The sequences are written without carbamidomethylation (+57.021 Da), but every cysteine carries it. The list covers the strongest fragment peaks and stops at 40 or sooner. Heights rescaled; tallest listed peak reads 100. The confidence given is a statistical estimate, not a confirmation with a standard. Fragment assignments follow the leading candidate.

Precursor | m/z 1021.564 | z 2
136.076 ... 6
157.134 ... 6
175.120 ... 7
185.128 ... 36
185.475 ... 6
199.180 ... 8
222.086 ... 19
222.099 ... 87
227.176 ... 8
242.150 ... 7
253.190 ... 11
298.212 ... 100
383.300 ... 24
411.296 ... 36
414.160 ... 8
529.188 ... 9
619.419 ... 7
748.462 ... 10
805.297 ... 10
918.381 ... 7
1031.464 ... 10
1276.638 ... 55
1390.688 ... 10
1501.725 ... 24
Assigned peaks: 619.419 y5, 748.462 y6, 1276.638 y11, 1390.688 y12, 185.128 b2, 298.212 b3, 411.296 b4, 1501.725 y13-NH3, 157.134 a2, 383.300 a4, 199.180 int LL-CO, 227.176 int LL, 242.150 int IQ, 414.160 int PSND, 529.188 int PSNDD
Top hit: LALLIQNPSNDDEFLLVK
Confidence: fairly high
Modifications: none
Formula: C93H152N22O29
Calculated mass: 2041.1096 Da
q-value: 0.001
Organism: Cajanus cajan

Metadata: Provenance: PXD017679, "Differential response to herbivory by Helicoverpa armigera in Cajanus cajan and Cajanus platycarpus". The specimen is from Cajanus cajan. Conditions of this sample: material: leaf. Peptides were generated by digestion with trypsin. The peptides were measured on Q Exactive HF.